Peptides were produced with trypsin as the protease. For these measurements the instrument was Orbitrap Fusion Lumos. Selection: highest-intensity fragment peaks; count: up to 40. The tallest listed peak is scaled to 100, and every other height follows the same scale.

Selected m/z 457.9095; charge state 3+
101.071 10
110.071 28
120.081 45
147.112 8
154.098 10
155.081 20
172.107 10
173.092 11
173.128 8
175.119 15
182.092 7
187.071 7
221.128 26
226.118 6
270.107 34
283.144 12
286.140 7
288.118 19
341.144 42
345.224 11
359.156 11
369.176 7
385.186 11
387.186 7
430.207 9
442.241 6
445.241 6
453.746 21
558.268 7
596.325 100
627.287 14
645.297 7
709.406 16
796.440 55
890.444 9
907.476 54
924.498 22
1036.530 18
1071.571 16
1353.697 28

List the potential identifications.
QATFQSLHNGLR
Confidence: firm
Could also be: -

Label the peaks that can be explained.
- a1, 101.071
- H immonium, 110.071
- F immonium, 120.081
- int. AT-H2O, 155.081
- a2, 172.107
- int. AT, 173.092
- y1, 175.119
- b2-H2O, 182.092
- y3, 345.224
- b4-H2O, 430.207
- y4-NH3, 442.241
- y8-H2O^2, 453.746
- b5-H2O, 558.268
- y5, 596.325
- b6-H2O, 645.297
- y6, 709.406
- y7, 796.440
- y8-NH3, 907.476
- y8, 924.498
- y9, 1071.571

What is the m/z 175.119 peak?
The ion observed at m/z 175.119 is y1. It represents the last residue (R), charge 1+.

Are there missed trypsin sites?
Zero missed sites.

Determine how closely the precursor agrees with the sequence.
With a calculated m/z of 457.9091, the error comes to +0.9 ppm.